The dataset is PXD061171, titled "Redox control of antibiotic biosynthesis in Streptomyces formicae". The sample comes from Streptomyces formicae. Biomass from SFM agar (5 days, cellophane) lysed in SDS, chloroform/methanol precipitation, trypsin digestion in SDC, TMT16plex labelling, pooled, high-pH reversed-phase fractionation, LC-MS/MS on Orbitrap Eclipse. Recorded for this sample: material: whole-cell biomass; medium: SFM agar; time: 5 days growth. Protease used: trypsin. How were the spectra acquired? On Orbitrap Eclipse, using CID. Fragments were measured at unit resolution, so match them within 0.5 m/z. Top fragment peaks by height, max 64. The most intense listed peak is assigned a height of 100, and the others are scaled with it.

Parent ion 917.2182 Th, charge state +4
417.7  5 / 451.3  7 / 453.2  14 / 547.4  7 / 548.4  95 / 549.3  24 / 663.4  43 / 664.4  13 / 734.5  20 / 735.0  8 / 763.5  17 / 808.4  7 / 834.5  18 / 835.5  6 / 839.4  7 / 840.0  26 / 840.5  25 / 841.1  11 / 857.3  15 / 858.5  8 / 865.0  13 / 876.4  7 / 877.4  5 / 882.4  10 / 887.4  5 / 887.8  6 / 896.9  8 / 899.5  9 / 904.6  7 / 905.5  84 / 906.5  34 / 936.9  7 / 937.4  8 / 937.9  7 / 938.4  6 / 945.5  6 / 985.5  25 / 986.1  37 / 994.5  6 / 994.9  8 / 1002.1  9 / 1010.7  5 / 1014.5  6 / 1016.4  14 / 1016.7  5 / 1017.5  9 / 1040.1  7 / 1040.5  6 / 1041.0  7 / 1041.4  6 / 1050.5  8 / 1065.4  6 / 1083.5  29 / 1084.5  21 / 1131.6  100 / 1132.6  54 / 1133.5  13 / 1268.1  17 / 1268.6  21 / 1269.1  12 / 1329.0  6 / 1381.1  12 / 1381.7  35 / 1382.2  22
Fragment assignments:
* 451.3 = y1 +K[TMTpro]
* 548.4 = y2 +P
* 663.4 = y3 +D
* 734.5 = y4 +A
* 1010.7 = y6 +YL
* 840.0 = y13^2
* 1040.1 = y16^2 +WTL
* 1268.6 = y20^2
* 1381.7 = y22^2 +PE
* 763.5 = b4
* 834.5 = b5 +A
* 905.5 = b6 +A
* 1131.6 = b8 +PE
* 994.5 = b15^2
* 985.5 = b15-H2O^2 or b7-NH3
* 549.3 = y2+i
* 664.4 = y3+i
* 835.5 = b5+i
* 906.5 = b6+i
* 1132.6 = b8+i
Peptide call: [TMTpro]-EVTEAAPEPDDEWTLPGGTAWVYLADPK[TMTpro]
Posterior probability: 0.90
Alternatives: none found
Mods: a TMTpro tag on the N-terminus and a TMTpro tag on K28
Molecular formula: C155[13C]14H251N33[15N]4O53
Monoisotopic mass: 3664.8434 Da
Mass error: +0.1 ppm
Backbone bonds with an ion: 11 of 27
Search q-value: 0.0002
Source protein: DUF676 domain-containing protein (KY5_3666, A0A291QB45)
Position in protein: 33-60
Organism: Streptomyces formicae